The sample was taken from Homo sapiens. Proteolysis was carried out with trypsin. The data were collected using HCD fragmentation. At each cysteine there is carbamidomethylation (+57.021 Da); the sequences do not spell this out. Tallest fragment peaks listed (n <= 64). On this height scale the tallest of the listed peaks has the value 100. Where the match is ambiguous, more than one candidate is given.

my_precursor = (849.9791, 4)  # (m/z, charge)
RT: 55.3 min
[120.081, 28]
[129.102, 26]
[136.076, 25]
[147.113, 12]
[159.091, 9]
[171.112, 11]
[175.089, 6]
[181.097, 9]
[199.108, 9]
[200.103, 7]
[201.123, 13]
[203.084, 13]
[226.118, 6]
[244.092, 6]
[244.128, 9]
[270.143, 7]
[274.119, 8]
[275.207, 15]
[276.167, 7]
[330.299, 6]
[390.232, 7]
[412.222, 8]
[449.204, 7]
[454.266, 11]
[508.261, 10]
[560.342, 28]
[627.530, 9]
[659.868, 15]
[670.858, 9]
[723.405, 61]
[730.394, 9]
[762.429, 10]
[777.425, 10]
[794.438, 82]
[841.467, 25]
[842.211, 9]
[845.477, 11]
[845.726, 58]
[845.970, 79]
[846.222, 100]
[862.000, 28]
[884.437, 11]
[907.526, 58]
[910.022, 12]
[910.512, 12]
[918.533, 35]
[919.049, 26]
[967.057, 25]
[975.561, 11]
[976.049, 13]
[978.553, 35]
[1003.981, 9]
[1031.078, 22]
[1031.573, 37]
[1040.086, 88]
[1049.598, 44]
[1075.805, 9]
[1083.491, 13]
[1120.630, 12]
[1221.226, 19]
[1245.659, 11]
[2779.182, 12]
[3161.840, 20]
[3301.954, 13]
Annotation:
y(1): 147.11
y(2): 275.21
y(3): 390.23
y(5): 560.34
y(6): 723.41
y(7): 794.44
y(8): 907.53
y(8)^2: 454.27
y(9): 978.55
y(10): 1049.60
y(11): 1120.63
y(13)^2: 659.87
b(2): 200.10
b(14)^2: 670.86
b(17)^2: 862.00
b(18)^2: 918.53
b(19)^2: 975.56
b(20)^2: 1040.09
y(1)-H2O: 129.10
y(7)-NH3: 777.43
y(10)-H2O: 1031.57
b(4)-NH3: 412.22
b(18)-NH3^2: 910.02
b(19)-NH3^2: 967.06
b(20)-H2O^2: 1031.08
prec-H2O^4: 845.48
prec-NH3^4: 845.73
internal GL: 171.11
internal PT-H2O: 181.10
internal PT: 199.11
internal NE: 244.09
internal KD: 244.13
internal PTA: 270.14
internal YGLD: 449.20
Y immonium: 136.08
prec-NH3^4 iso1: 845.97
prec-NH3^4 iso2: 846.22
Rank 1: QATKDAGTIAGLNVLRIINEPTAAAIAYGLDKK (confidence 0.99)
Calculated mass: 3395.8777 Da
Mass error: +2.8 ppm
Matched intensity: 76%
Cleavages seen: 16 of 32
Residues the ladder does not order: Q1-A2, T3-V14, L15-I17, P21-T22, G29-L30